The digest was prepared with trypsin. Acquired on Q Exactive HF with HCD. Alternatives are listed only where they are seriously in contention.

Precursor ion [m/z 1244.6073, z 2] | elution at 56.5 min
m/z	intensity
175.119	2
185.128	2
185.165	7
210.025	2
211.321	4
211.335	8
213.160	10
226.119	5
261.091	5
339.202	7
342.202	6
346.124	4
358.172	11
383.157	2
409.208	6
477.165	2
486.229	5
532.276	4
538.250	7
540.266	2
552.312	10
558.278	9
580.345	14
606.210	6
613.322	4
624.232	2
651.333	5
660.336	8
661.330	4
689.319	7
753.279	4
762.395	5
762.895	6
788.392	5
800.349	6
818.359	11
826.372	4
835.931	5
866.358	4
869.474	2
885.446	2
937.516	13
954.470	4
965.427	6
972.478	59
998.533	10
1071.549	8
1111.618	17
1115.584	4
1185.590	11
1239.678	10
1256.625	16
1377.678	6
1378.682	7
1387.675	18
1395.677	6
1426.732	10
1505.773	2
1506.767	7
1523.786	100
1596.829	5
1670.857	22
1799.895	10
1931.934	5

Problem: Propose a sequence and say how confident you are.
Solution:
  LVETN[+0.9840]MEFPGLANVPSHLEFDK	0.95

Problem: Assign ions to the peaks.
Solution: int. LA at 185.128; a2 at 185.165; b2 at 213.160; int. ME at 261.091; int. PGLA at 339.202; b3 at 342.202; int. ETN[+0.9840] at 346.124; y3 at 409.208; int. ETN[+0.9840]M at 477.165; y4 at 538.250; b5-H2O at 540.266; int. PGLANV at 552.312; b5 at 558.278; y5 at 651.333; b6 at 689.319; y14^2 at 762.395; y14^2 13C at 762.895; y6 at 788.392; b7-H2O at 800.349; b7 at 818.359; y15^2 at 835.931; y8-H2O at 954.470; b8 at 965.427; y8 at 972.478; y9 at 1071.549; y10 at 1185.590; y11 at 1256.625; y13 at 1426.732; y14-H2O at 1505.773; y14-NH3 at 1506.767; y14 at 1523.786; y15 at 1670.857; y16 at 1799.895

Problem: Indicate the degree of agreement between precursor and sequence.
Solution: We calculate m/z 1244.6069, so the error is +0.3 ppm.